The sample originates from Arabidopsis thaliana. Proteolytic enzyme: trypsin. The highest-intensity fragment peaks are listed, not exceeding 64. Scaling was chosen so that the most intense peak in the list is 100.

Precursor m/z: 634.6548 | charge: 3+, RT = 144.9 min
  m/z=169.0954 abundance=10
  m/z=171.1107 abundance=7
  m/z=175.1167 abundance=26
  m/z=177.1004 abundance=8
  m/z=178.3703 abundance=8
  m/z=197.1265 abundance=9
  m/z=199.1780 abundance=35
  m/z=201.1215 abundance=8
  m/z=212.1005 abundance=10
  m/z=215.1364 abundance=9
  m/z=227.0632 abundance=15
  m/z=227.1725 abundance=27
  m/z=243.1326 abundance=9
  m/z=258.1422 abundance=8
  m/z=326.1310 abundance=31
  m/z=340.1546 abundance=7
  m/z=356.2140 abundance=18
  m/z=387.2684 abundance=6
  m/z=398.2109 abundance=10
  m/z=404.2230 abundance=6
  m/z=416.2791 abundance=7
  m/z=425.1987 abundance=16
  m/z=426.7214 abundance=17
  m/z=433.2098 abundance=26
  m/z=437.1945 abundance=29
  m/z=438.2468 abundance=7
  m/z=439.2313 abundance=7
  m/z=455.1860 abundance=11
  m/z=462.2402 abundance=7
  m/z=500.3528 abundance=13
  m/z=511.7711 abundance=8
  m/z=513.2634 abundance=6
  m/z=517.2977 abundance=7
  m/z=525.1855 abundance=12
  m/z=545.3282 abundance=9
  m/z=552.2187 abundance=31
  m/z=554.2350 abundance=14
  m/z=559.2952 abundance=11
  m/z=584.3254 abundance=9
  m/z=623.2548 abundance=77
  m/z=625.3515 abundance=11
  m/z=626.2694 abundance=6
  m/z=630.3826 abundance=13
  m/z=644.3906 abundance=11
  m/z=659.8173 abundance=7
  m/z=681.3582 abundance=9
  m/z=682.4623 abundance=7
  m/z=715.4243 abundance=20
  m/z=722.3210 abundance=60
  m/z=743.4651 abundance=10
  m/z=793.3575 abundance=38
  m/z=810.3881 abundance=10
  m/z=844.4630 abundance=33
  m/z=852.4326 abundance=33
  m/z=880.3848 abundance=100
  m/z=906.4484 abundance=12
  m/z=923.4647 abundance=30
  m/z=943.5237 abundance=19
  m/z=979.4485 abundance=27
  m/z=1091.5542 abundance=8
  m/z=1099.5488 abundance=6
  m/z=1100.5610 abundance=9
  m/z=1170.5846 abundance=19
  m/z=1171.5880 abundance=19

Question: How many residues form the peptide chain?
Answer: The peptide has 18 residues.

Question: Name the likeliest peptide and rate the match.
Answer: LLEIDPNGAVSAVADMMR (confidence 99%)

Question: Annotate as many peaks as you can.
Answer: 171.11 = int(AV) | 175.12 = y1 | 199.18 = a2 | 212.10 = int(PN) | 215.14 = int(LE-CO) | 227.17 = b2 | 243.13 = int(LE) | 258.14 = int(AVS) | 340.15 = int(PNGA) | 356.21 = b3 | 437.19 = y3 | 552.22 = y4 | 584.33 = b5 | 623.25 = y5 | 722.32 = y6 | 793.36 = y7 | 852.43 = b8 | 880.38 = y8 | 906.45 = b9-NH3 | 923.46 = b9 | 979.45 = y9 | 1091.55 = b11-H2O

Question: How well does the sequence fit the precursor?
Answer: With a calculated m/z of 634.6535, the error comes to +2.0 ppm.